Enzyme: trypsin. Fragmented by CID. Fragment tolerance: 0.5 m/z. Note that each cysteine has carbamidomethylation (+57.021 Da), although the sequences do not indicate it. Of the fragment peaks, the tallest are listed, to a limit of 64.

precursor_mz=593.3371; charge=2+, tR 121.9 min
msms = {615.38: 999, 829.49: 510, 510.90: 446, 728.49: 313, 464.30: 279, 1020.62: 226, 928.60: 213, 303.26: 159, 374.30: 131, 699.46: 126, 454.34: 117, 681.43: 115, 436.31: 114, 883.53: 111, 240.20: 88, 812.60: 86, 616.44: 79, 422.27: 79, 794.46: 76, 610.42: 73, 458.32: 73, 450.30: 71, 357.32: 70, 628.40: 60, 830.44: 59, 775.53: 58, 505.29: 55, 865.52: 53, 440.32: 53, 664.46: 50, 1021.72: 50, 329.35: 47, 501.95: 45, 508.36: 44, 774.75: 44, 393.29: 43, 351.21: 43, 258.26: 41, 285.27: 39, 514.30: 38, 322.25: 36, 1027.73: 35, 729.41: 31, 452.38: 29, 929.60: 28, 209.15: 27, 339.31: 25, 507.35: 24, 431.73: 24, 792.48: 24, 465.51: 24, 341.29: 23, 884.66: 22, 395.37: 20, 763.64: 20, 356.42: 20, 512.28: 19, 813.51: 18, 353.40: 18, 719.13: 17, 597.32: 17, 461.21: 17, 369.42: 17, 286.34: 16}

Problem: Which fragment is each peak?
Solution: b3-H2O 240.20; b3 258.26; y2-H2O 285.27; y2 303.26; a4 329.35; b4-H2O 339.31; b4 357.32; y3 374.30; b5-H2O 440.32; b5 458.32; b11++ 510.90; b7-H2O 610.42; y6 615.38; y6 isotope 616.44; b7 628.40; b8-H2O 681.43; b8 699.46; y7 728.49; y7 isotope 729.41; b9-H2O 794.46; b9 812.60; b9 isotope 813.51; y8 829.49; y8 isotope 830.44; b10-H2O 865.52; b10 883.53; b10 isotope 884.66; y9 928.60; y9 isotope 929.60; b11 1020.62; b11 isotope 1021.72; y10 1027.73

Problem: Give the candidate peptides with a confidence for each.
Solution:
1. ASVVTLGALAHF	0.99

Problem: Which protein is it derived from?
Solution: Porin (B9G79_16185, A0A1Z3NC22, Bdellovibrio bacteriovorus), residues 332 to 343.

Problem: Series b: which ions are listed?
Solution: b3, b4, b5, b7, b8, b9, b10 and b11.